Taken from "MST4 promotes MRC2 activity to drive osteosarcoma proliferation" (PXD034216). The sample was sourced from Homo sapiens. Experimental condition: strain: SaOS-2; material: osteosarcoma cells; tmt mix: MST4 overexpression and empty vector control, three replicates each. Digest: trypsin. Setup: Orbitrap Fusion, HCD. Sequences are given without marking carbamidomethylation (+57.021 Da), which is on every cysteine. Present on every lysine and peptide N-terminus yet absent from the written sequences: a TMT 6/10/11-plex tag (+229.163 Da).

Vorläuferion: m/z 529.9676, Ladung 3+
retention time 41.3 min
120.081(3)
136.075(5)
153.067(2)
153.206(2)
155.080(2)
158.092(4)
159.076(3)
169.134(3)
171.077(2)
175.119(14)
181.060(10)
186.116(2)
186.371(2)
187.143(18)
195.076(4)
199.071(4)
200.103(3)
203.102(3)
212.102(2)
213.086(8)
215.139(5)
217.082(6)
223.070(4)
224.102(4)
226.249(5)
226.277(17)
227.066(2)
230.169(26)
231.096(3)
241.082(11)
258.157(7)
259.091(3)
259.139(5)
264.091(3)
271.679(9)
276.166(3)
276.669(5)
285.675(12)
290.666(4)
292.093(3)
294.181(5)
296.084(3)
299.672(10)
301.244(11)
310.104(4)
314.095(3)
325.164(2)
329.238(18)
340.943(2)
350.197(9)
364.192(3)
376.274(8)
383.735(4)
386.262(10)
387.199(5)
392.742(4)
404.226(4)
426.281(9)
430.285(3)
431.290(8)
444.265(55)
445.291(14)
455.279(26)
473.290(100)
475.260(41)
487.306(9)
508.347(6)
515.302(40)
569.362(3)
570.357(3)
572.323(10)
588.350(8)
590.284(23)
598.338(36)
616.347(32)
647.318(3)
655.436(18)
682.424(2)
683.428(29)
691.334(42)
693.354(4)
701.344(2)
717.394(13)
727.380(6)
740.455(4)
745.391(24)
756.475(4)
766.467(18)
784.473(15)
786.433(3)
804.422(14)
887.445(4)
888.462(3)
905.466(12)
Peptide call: VGSPLTLTDAQTR [very high, 99%]
Mods: only the fixed ones
Molecular formula: C65[13C]4H119N18[15N]O23
Bond coverage: 11 of 12
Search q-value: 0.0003
Protein: Plakophilin-4 (PKP4, Q99569)
Organism: Homo sapiens
Measured neutral mass: 1586.881 Da
Matched peaks: 158.092 is y1-17, 175.119 is y1, 187.143 is LT-28 internal, 199.071 is TD-18 internal, 200.103 is AQ internal, 215.139 is LT internal, 217.082 is TD internal, 230.169 is whole tag, 258.157 is y2-18, 259.139 is y2-17, 276.166 is y2, 301.244 is a1, 329.238 is b1, 386.262 is b2, 387.199 is y3-17, 404.226 is y3, 445.291 is a3, 455.279 is b3-18, 473.290 is b3, 475.260 is y4, 590.284 is y5, 655.436 is a5, 683.428 is b5, 691.334 is y6, 756.475 is a6, 766.467 is b6-18, 784.473 is b6, 804.422 is y7, 887.445 is y8-18, 905.466 is y8